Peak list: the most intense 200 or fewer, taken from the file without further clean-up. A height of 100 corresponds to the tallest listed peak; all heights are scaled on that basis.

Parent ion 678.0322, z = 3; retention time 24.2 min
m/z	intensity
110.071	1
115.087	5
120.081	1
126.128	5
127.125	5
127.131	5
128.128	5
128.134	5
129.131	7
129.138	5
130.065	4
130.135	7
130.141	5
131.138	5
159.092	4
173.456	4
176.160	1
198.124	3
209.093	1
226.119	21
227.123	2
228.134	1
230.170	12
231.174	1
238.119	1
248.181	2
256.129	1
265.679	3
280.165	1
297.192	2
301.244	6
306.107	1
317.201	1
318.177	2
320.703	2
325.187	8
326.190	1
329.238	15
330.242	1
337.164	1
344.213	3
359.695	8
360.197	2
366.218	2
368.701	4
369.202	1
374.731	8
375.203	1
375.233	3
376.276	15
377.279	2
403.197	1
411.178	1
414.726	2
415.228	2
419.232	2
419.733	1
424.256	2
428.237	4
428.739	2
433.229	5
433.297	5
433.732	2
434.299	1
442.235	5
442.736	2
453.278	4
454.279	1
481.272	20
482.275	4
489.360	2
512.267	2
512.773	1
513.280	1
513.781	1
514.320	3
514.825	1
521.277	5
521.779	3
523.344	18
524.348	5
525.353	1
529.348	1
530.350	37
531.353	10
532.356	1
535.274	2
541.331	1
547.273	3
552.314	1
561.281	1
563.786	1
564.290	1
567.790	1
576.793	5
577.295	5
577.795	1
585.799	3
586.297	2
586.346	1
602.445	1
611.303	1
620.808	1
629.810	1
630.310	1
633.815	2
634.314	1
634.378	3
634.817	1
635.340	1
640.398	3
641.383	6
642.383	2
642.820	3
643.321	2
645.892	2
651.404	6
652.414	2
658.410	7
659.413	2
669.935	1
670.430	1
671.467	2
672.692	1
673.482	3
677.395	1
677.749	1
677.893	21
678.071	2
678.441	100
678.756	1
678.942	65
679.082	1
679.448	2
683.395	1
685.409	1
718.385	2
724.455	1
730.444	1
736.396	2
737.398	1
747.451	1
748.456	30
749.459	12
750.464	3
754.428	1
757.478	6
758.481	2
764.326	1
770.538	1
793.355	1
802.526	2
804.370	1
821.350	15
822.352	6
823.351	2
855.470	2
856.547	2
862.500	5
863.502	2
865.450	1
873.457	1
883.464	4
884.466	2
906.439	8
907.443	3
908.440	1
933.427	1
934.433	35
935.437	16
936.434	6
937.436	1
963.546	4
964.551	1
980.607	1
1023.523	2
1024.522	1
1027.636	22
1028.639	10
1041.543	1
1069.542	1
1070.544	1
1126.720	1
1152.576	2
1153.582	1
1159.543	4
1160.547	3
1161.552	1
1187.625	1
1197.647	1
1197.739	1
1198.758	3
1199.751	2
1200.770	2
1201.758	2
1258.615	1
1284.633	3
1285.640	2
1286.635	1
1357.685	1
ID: [TMT6plex]-NHPGTFWTNPQFK[TMT6plex]
Estimated confidence: secure, 99%
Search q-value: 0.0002 | Stretches of unproven order: P3-G4
Fragment assignments: y1+ +K[TMT6plex] at 376.28; y2+ +F at 523.34; y3+ +Q at 651.40; y4+ +P at 748.46; y4++ at 374.73; y5+ +N at 862.50; y6+ +T at 963.55; b1+ +[TMT6plex]-N at 344.21; b2+ +H at 481.27; b4+ +PG at 635.34; b4++ at 318.18; b5+ +T at 736.40; b5++ at 368.70; b6+ +F at 883.46; b6++ at 442.24; b7+ +W at 1069.54; b7++ at 535.27; b8++ +T at 585.80; b9+ +N at 1284.63; b9++ at 642.82; y3-NH3+ at 634.38; y4-H2O+ at 730.44; y4-NH3++ at 366.22; b5-H2O+ at 718.39; b5-H2O++ at 359.70; b6-H2O+ at 865.45; b6-H2O++ at 433.23; b8-H2O+ at 1152.58; b8-H2O++ at 576.79; b9-H2O++ at 633.82; a2+ at 453.28; a6+ at 855.47; a7+ at 1041.54; int. PGT-H2O at 238.12; int. PGT at 256.13; int. PGTF at 403.20; imm(H) at 110.07; imm(F) at 120.08; imm(W) at 159.09; tag ion at 230.17; reporter ion at 126.13; reporter ion at 127.13; reporter ion at 127.13; reporter ion at 128.13; reporter ion at 128.13; reporter ion at 129.13; reporter ion at 129.14; reporter ion at 130.14; reporter ion at 130.14; reporter ion at 131.14; tag ion M+1 at 231.17; b5-H2O++ M+1 at 360.20; b5++ M+1 at 369.20; y4++ M+1 at 375.23; y1+ M+1 at 377.28; b6-H2O++ M+1 at 433.73; b6++ M+1 at 442.74; a2+ M+1 at 454.28; b2+ M+1 at 482.28; y2+ M+1 at 524.35; y2+ M+2 at 525.35; b8-H2O++ M+1 at 577.30; b8-H2O++ M+2 at 577.80; b8++ M+1 at 586.30; b9-H2O++ M+1 at 634.31; b9-H2O++ M+2 at 634.82; b9++ M+1 at 643.32; b5+ M+1 at 737.40; y4+ M+1 at 749.46; y4+ M+2 at 750.46; y5+ M+1 at 863.50; b6+ M+1 at 884.47; y6+ M+1 at 964.55; b7+ M+1 at 1070.54; b8-H2O+ M+1 at 1153.58; b9+ M+1 at 1285.64; b9+ M+2 at 1286.64
Likely co-fragmented peptide: [TMT6plex]-MADC[Carbamidomethyl]GGLPQISQPAK[TMT6plex]/3 at m/z 677.70, with b3+ at 547.27; b5+ at 764.33; b6+ at 821.35; b7+ at 934.43; b9+ at 1159.54

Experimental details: The sample material stems from Homo sapiens. The sample: material: sperm from semen; clinical group: normal. Digestion was done with trypsin. The measurements used Orbitrap Fusion as the mass spectrometer and HCD for fragmentation.